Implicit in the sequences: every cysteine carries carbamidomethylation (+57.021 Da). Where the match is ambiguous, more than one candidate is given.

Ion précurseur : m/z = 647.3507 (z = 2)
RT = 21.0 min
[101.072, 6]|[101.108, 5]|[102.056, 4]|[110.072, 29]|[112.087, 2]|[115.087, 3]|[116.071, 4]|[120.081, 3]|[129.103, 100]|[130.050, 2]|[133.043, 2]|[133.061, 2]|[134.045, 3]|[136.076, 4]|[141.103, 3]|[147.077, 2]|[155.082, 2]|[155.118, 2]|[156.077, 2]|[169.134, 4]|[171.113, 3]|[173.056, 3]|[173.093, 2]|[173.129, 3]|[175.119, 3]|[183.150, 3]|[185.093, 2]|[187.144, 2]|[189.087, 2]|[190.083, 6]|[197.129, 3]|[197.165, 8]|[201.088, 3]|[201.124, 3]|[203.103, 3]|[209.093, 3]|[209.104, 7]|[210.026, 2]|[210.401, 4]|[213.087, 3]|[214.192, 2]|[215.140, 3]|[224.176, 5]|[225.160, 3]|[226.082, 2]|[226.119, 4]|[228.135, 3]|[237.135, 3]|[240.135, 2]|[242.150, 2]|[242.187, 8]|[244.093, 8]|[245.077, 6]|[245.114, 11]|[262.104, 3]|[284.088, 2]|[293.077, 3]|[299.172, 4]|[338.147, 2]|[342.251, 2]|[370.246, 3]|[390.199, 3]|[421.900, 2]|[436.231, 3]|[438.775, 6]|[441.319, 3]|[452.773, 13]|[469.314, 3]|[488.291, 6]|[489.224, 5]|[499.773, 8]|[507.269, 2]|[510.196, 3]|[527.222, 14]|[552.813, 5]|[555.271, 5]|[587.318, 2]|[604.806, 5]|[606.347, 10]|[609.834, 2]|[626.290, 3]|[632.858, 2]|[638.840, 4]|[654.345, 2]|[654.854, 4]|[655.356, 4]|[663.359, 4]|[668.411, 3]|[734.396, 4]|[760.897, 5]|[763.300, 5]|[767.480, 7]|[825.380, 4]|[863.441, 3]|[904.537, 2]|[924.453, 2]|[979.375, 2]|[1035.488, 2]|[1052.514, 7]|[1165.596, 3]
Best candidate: KLGAVAQVHAENG - firm
Modifications: none | Chemical formula: C55H92N18O18 | Calculated monoisotopic mass: 1292.6837 Da | Matched intensity: 35% | Cleavages seen: 10 of 12 | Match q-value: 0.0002 | Measured neutral mass: 1292.687 Da | Residues the ladder does not order: G3-A4, A6-Q7
Assigned peaks: 101.07 (immonium Q); 101.11 (a(1)); 102.06 (immonium E); 110.07 (immonium H); 173.06 (y(2)-NH3); 190.08 (y(2)); 214.19 (a(2)); 224.18 (b(2)-H2O); 225.16 (b(2)-NH3); 228.14 (int. GAV); 242.15 (int. LGA); 242.19 (b(2)); 299.17 (int. VAQ); 338.15 (int. HAE); 342.25 (a(4)); 370.25 (b(4)); 436.23 (int. AQVH); 441.32 (a(5)); 452.77 (b(9) 2+); 469.31 (b(5)); 488.29 (b(10) 2+); 510.20 (y(5)-NH3); 527.22 (y(5)); 552.81 (b(11) 2+); 609.83 (b(12) 2+); 626.29 (y(6)); 638.84 (precursor-NH3 2+); 668.41 (b(7)); 767.48 (b(8)); 825.38 (y(8)); 904.54 (b(9)); 924.45 (y(9)); 1035.49 (y(11)-NH3); 1052.51 (y(11)); 1165.60 (y(12))

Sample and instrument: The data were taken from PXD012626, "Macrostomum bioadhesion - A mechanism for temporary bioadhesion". The sample derives from Macrostomum lignano. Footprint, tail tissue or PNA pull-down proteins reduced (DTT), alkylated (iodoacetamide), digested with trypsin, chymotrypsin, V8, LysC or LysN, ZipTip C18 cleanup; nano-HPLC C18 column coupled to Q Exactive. Protease: Lys-N. Which instrument and fragmentation? Q Exactive and HCD.